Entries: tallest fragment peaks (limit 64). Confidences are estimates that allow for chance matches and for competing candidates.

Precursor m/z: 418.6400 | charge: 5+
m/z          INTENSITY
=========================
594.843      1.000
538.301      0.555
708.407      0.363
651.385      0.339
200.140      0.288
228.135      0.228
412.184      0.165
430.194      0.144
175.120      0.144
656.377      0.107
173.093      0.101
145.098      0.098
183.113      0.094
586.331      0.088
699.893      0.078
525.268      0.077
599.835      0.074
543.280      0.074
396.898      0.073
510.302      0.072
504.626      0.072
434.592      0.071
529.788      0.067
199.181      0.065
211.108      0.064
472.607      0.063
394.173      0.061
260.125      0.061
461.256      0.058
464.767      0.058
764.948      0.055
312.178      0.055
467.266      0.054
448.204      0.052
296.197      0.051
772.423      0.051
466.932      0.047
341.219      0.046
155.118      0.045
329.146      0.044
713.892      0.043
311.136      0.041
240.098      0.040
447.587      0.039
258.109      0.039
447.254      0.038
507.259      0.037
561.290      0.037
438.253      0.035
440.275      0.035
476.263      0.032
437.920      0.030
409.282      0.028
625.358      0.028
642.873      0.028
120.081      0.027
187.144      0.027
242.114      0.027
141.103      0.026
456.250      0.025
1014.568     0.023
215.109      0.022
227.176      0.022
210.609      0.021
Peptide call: TASSTLLNILFRFGQKHR, probability 0.99
Mods: none | Calculated monoisotopic mass: 2088.1592 Da | Mass error: +2.1 ppm | Intensity explained: 75% | Bond coverage: 14 of 17 | Protein match: Galactosylceramide sulfotransferase (GAL3ST1, Q99999) | Protein's organism: Homo sapiens | Order not shown by the fragments: T1-A2, S4-T5, G14-Q15
Peak labels: 594.843 is y9++; 538.301 is y8++; 708.407 is y11++; 651.385 is y10++; 200.140 is LN-CO internal; 228.135 is LN internal; 430.194 is b5-H2O; 175.120 is y1; 173.093 is b2; 145.098 is a2; 586.331 is y9-NH3++; 699.893 is y11-NH3++; 543.280 is b6-H2O; 396.898 is y9+++; 510.302 is y12+++; 434.592 is y10+++; 529.788 is y8-NH3++; 199.181 is LL-CO internal; 472.607 is y11+++; 260.125 is b3; 464.767 is y7++; 764.948 is y12++; 312.178 is y2; 448.204 is b5; 772.423 is y6; 341.219 is LLN internal; 329.146 is b4-H2O; 561.290 is b6; 440.275 is y3; 625.358 is y5; 642.873 is y10-NH3++; 120.081 is imm F; 242.114 is b3-H2O; 456.250 is y7-NH3++; 227.176 is LL internal

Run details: Organism: Homo sapiens. The peptides result from digestion with trypsin. Method used for fragmentation: HCD.